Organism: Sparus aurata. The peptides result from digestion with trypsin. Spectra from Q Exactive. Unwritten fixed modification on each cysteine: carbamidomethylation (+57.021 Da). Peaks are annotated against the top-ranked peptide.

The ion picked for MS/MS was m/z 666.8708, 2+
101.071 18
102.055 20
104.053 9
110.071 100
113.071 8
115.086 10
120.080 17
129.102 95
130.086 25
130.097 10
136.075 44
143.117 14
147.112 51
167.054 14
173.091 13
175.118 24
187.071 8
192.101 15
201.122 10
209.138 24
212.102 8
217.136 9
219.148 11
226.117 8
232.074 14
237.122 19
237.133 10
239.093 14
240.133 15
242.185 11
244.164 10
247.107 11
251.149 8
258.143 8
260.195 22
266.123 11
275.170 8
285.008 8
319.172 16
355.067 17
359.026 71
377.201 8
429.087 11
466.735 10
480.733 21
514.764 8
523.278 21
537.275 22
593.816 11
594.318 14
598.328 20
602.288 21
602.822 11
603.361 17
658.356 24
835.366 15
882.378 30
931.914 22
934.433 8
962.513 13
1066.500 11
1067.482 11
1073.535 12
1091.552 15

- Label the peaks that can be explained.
  147.112: y1 +K
260.195: y2 +L
962.513: y8
1091.552: y9 +E
602.822: y10 2+ +L
242.185: b2 +KL
480.733: b8 2+
1073.535: b9 +L
537.275: b9 2+
593.816: b10 2+ +L
129.102: y1-H2O
130.086: y1-NH3
658.356: parent-NH3 2+
102.055: immonium E
110.071: immonium H
594.318: b10 2+ M+1

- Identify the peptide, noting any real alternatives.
  KLESNHNHLLK [secure]

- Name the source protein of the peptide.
  Caveolae associated protein 2a (CAVIN2, A0A671W2Q9), residues 166 to 176.

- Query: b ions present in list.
  b2, b8, b9 and b10.

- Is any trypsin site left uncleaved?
  Number missed: 1, directly after K1.